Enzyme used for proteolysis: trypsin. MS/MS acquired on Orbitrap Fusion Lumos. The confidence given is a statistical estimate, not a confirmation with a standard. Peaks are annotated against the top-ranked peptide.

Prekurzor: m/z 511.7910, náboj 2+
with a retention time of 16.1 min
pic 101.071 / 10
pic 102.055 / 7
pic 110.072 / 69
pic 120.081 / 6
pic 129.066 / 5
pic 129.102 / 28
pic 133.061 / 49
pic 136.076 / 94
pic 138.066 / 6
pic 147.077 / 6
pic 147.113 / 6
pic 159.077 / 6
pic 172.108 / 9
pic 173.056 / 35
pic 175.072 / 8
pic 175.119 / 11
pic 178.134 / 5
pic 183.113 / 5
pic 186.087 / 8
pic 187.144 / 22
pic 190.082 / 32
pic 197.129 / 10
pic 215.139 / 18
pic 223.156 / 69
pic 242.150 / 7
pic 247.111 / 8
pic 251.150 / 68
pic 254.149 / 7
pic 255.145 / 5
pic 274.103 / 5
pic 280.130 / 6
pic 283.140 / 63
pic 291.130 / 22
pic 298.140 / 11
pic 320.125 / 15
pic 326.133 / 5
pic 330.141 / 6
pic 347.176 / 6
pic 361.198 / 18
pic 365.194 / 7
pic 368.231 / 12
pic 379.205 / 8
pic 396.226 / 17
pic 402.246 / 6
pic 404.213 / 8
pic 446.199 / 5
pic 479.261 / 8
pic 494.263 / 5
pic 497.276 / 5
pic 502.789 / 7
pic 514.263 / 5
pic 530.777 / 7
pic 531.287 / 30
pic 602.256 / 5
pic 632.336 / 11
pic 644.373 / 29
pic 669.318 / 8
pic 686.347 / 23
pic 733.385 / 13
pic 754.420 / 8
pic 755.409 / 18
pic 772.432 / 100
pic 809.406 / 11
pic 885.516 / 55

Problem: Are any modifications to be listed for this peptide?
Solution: None.

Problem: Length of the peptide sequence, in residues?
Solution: The peptide is 9 residues long.

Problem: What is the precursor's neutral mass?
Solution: M = (m/z − 1.00728) × 2 = 1021.567 Da.

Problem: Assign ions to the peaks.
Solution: 101.07 = Imm-Q, 110.07 = Imm-H, 173.06 = y2-H2O, 223.16 = a2, 242.15 = LQ internal, 251.15 = b2, 330.14 = y3-NH3, 361.20 = b3-H2O, 379.21 = b3, 502.79 = precursor-H2O++, 514.26 = y5-NH3, 531.29 = y5, 644.37 = y6, 754.42 = y7-H2O, 755.41 = y7-NH3, 772.43 = y7, 885.52 = y8

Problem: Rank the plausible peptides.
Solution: HLQLAIRGD, 99%

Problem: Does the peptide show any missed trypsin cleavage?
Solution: 1, on the C-terminal side of R7.

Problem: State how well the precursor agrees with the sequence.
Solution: The calculated value is m/z 511.7907, and the resulting error is +0.6 ppm.

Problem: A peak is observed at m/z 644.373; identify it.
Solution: The peak at m/z 644.373 comes from y6, that is, the last 6 residues (LAIRGD), charge 1+.

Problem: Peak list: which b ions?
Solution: b2 and b3.